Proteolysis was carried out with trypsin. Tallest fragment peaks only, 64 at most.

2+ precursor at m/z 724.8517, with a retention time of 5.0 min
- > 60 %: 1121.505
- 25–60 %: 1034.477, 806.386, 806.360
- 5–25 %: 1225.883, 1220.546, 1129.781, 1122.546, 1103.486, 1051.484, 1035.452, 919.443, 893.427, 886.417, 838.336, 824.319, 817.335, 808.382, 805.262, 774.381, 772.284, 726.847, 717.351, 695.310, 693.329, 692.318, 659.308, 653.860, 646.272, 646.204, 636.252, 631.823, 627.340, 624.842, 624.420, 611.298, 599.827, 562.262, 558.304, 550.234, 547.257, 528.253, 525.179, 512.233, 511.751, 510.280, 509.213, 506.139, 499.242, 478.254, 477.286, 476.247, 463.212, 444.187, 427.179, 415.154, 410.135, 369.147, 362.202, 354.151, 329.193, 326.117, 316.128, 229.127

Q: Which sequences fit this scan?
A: EVVSDLNESNNTK
Confidence: high, 99%

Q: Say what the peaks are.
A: 362.202 y3, 476.247 y4, 512.233 b5-H2O, 692.318 y6, 806.360 y7, 886.417 b8, 919.443 y8, 1034.477 y9, 1103.486 y10-H2O, 1121.505 y10

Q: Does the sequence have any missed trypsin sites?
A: Missed cleavages: none.

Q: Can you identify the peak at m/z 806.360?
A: m/z 806.360 is assigned as y7, that is, the last 7 residues (NESNNTK), charge 1+.